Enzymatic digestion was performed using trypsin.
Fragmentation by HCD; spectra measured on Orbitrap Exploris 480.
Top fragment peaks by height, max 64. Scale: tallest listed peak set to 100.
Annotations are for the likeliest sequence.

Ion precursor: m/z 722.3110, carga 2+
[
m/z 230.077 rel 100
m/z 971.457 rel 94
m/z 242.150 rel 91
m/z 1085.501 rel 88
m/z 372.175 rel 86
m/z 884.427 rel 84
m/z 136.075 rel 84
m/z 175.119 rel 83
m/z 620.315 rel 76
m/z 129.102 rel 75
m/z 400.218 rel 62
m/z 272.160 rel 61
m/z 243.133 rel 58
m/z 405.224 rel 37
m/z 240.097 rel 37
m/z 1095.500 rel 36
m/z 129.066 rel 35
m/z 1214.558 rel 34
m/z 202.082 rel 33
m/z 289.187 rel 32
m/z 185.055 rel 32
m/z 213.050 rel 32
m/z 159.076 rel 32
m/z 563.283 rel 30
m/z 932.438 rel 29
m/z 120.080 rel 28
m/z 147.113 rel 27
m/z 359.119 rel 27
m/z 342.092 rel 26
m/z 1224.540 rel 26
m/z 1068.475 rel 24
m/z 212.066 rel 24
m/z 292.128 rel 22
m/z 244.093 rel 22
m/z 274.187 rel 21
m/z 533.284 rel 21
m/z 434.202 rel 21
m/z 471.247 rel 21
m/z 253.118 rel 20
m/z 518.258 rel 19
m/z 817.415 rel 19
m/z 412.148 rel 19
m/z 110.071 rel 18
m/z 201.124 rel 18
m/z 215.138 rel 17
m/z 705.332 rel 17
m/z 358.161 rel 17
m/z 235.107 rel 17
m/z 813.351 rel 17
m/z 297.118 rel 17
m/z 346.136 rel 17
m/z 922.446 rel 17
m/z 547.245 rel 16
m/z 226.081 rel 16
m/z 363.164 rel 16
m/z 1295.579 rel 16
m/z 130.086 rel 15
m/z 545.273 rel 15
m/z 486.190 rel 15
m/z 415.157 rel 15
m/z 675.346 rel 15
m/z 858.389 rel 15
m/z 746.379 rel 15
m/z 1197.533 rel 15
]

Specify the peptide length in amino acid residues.
The peptide has 12 residues.

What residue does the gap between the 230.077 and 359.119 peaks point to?
Peak-to-peak difference 129.042; matches glutamate (E), residue mass 129.043.

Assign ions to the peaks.
136.075 immonium Y
175.119 y_1
202.082 a_2
212.066 b_2-H2O
213.050 b_2-NH3
226.081 internal NE-H2O
230.077 b_2
244.093 internal NE
274.187 y_2
342.092 b_3-NH3
359.119 b_3
405.224 y_3
434.202 y_7-NH3²⁺
533.284 y_4
620.315 y_5
884.427 y_7
971.457 y_8
1068.475 y_9-NH3
1085.501 y_9

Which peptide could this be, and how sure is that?
1) DNENSYTSQMVR - 0.99

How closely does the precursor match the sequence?
Calc. m/z 722.3121, error -1.5 ppm.

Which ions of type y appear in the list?
y1, y2, y3, y4, y5, y7, y8 and y9.

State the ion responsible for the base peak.
Peak m/z 230.077 -> b_2: the first 2 residues (DN), charge 1+.